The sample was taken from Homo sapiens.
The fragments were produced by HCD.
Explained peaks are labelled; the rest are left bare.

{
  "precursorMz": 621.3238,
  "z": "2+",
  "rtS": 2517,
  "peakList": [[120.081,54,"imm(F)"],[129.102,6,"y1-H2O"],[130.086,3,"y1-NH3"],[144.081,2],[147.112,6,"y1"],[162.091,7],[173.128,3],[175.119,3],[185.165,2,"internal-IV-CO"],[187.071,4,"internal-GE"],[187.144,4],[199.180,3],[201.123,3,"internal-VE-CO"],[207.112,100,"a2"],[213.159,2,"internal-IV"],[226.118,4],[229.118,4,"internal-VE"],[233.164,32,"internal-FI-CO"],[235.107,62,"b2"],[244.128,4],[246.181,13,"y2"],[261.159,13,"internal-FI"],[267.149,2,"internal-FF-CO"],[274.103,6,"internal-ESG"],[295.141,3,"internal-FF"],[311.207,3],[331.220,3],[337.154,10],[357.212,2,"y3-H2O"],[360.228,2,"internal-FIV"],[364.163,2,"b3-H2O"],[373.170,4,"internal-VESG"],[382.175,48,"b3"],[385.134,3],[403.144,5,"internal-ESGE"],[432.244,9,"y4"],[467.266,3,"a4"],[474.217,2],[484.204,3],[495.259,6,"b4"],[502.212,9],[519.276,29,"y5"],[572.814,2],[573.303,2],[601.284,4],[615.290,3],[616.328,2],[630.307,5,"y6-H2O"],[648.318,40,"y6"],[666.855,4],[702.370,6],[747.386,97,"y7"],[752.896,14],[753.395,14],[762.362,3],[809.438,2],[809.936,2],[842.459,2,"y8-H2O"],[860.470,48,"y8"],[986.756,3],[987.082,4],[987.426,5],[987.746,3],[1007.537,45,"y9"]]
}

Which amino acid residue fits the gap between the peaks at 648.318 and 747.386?
With a residue mass of 99.068, valine (V) matches the gap of 99.068.

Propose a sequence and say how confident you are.
SFFIVESGEVK (confident, 99%)

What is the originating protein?
cAMP-dependent protein kinase type II-beta regulatory subunit (PRKAR2B, P31323), residues 312 to 322.

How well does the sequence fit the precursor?
Since the calculated m/z is 621.3243, the error works out to -0.7 ppm.

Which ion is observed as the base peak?
The m/z 207.112 peak is a2, meaning the first 2 residues (SF), charge 1+, minus CO.